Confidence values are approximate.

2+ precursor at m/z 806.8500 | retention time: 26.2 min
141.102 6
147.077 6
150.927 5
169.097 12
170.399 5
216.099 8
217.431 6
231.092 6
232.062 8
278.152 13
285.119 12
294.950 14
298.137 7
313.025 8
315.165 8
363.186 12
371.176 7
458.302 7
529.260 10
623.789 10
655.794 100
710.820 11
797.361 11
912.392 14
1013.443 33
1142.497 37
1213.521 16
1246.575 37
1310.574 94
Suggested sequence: SSQPAETDSM[Oxidation]SLSEK (high, 99%)
Modified residues: oxidation on M10
Error: -4.9 ppm
Matched intensity: 81%
Taxon: Homo sapiens
Annotation: 141.102 [int PA-CO], 147.077 [a2], 169.097 [int PA], 216.099 [int SQ], 285.119 [b3-H2O], 298.137 [int PAE], 363.186 [y3], 623.789 [y12-CH4SO^2], 655.794 [y12^2], 710.820 [y13-H2O^2], 797.361 [y7], 912.392 [y8], 1013.443 [y9], 1142.497 [y10], 1213.521 [y11], 1246.575 [y12-CH4SO], 1310.574 [y12]

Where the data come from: Species of origin: Homo sapiens. For these spectra the fragmentation method was HCD.